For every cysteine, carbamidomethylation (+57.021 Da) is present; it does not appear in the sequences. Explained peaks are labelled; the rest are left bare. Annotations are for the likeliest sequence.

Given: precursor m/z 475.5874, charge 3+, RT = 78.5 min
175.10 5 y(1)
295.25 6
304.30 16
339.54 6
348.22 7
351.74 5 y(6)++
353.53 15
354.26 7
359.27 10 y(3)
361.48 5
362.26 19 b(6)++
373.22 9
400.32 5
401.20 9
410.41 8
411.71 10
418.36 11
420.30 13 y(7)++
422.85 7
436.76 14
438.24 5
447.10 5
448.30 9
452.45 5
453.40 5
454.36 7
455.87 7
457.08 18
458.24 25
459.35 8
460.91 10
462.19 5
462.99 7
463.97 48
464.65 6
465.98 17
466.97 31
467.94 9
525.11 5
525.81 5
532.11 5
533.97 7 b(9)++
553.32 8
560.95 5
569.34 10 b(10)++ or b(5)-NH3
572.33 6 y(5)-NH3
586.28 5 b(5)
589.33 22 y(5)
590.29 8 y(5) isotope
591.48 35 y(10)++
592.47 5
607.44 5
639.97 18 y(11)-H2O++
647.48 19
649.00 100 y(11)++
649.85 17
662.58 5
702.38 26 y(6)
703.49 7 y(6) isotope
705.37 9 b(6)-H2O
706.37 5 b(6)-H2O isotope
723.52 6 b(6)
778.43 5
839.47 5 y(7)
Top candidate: KDTQLHLDDALR
Match probability: 35%
Runners-up: KDTQIHLDDALR (prob. 30%); KDTQLHLDDAIR (prob. 30%)
Leucine and isoleucine cannot be told apart here.
Observed mass: 1423.740 Da

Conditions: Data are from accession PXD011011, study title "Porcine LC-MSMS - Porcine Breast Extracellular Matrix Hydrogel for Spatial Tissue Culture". This sample is of Sus scrofa domesticus origin. Sample details: material: decellularized breast fatty tissue extracellular matrix. Protease: trypsin. These spectra were measured on LTQ Orbitrap Elite. Fragment m/z values are accurate only to about 0.5.